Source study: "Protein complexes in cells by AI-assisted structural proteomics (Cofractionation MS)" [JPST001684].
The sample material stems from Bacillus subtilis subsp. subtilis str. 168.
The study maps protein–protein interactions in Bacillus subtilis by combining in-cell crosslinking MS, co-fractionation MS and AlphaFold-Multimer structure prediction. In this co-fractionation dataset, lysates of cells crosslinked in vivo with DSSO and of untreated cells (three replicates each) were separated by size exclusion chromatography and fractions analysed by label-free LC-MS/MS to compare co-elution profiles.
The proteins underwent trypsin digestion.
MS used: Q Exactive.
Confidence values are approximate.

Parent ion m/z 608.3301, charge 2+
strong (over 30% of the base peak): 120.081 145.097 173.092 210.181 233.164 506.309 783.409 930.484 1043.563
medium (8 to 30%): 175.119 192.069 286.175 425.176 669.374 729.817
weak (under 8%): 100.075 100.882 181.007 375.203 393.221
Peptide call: TALFNYLFAR
Confidence: 99%
Modifications: none; Error: +0.7 ppm; Bond coverage: 7 of 9; Protein: Glutamate--tRNA ligase (gltX, P22250); Residues: 24-33; Organism: Bacillus subtilis; Residues whose order the peaks leave open: T1-A2, F8-A9
Explained peaks:
120.081 imm(F)
145.097 a2
173.092 b2
175.119 y1
286.175 b3
375.203 internal LFN
393.221 y3
506.309 y4
669.374 y5
783.409 y6
930.484 y7
1043.563 y8